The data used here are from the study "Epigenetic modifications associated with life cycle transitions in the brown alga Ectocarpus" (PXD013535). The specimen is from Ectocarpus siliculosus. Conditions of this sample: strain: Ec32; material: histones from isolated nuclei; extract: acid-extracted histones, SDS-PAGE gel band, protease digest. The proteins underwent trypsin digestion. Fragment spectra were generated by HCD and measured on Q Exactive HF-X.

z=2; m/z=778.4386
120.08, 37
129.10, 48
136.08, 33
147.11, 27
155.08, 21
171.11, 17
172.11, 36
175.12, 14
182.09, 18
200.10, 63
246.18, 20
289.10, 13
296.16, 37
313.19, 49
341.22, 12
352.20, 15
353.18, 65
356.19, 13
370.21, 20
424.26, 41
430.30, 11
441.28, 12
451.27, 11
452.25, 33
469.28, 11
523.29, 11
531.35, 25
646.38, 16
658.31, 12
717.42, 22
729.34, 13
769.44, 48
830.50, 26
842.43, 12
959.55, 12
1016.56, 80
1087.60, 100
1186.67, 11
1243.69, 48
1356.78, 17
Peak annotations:
129.10 → y1-H2O
147.11 → y1
171.11 → internal-LG
172.11 → a2
182.09 → b2-H2O
200.10 → b2
246.18 → y2
296.16 → b3-NH3
313.19 → b3
341.22 → internal-ALGV
352.20 → b4-H2O
353.18 → b4-NH3
370.21 → b4
430.30 → y4
441.28 → a5
451.27 → b5-H2O
452.25 → b5-NH3
469.28 → b5
523.29 → b6-NH3
531.35 → y5
646.38 → y6
717.42 → y7
769.44 → precursor-H2O^2
830.50 → y8
959.55 → y9
1016.56 → y10
1087.60 → y11
1186.67 → y12
1243.69 → y13
1356.78 → y14
Proposed sequence: QALGVAGELADTAIVK
Certainty: 99%
Monoisotopic mass: 1554.8617 Da | Error: +0.6 ppm | Matched intensity: 82% | Bonds covered: 13 of 15 | Taxon: Ectocarpus siliculosus | Precursor neutral mass: 1554.863 Da